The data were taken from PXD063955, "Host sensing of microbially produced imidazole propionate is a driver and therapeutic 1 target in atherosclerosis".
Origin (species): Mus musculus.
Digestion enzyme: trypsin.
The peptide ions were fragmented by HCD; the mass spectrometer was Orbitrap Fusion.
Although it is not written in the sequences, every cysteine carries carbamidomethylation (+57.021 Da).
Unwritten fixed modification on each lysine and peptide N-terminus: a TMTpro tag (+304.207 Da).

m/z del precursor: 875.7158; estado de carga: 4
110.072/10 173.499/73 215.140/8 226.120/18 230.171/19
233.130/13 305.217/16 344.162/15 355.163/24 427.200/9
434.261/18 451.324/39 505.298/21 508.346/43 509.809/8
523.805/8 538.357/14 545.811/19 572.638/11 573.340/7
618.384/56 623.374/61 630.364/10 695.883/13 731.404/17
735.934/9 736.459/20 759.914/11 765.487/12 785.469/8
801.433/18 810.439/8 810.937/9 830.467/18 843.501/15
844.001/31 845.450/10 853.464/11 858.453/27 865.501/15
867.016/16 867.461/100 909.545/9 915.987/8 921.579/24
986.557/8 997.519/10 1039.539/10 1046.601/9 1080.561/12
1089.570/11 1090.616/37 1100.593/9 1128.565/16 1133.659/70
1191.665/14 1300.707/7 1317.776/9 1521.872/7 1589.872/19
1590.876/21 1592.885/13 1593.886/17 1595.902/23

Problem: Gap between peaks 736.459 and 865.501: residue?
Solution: The residue mass of glutamate (E) is 129.043, which matches the gap of 129.042.

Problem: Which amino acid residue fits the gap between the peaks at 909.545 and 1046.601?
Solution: A residue mass of 137.059, that of histidine (H), matches the observed gap of 137.056.

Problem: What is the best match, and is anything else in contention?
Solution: IVQTYHVNMAGTNPYTTITPQEIN[+0.9840]GK
Posterior probability: 0.99

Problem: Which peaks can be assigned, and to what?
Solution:
y1	451.324
y2	508.346
y3	623.374
y4	736.459
y5	865.501
y7	1090.616
y7++	545.811
y8	1191.665
b5	909.545
b6	1046.601
b6++	523.805
b7++	573.340
b8++	630.364
b9++	695.883
b10++	731.404
b11++	759.914
b12++	810.439
b13++	867.461
b14++	915.987
b15++	997.519
b12-H2O++	801.433
b13-H2O++	858.453
b16-NH3++	1039.539
b17-H2O++	1089.570
int. TI	215.140
int. PQ	226.120
int. AGTN	344.162
int. PQE	355.163
imm. H	110.072
whole tag	305.217
b12++ 13C	810.937

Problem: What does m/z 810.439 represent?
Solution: The ion b12++ accounts for m/z 810.439: the first 12 residues (IVQTYHVNMAGT), charge 2+.